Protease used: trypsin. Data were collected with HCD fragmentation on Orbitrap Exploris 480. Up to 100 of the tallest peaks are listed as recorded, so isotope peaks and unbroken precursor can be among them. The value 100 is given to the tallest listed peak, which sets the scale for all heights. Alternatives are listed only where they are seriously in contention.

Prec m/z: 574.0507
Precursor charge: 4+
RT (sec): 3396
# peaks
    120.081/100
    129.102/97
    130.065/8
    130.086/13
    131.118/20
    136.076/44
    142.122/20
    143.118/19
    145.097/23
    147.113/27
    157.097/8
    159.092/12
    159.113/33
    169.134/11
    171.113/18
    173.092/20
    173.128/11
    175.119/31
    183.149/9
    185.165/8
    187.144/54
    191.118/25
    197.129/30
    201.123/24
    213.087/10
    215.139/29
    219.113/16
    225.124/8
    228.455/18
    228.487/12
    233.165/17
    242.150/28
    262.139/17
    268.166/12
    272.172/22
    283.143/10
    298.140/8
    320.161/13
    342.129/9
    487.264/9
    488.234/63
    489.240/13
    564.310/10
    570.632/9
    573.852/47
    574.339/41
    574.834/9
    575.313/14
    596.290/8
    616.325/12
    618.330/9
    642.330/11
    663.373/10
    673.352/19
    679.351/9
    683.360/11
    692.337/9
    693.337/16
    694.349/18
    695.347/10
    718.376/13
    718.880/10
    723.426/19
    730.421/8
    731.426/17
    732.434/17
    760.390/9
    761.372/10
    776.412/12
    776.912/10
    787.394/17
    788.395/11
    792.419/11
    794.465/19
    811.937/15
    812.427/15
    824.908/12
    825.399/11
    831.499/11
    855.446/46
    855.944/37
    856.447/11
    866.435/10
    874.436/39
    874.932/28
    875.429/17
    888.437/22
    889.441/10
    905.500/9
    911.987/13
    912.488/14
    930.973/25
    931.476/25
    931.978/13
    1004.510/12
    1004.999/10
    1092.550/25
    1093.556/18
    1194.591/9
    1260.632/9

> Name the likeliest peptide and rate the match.
ITAFIVERDFGGVTNGKPEDK
Estimated confidence: 99%

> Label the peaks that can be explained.
y1 147.11
y2 262.14
y4 488.23
y5 616.33
y6 673.35
y6(3+) 225.12
y7 787.39
y8 888.44
y15(2+) 824.91
y16(2+) 874.44
y17(2+) 930.97
y18(2+) 1004.51
b2 215.14
y1-H2O 129.10
y1-NH3 130.09
b2-H2O 197.13
b3-H2O 268.17
a2 187.14
internal TAF 320.16
internal PED 342.13
F immonium 120.08
y4+i 489.24
y7+i 788.40
y16(2+)+i 874.93
y16(2+)+2i 875.43
y8+i 889.44
y17(2+)+i 931.48
y17(2+)+2i 931.98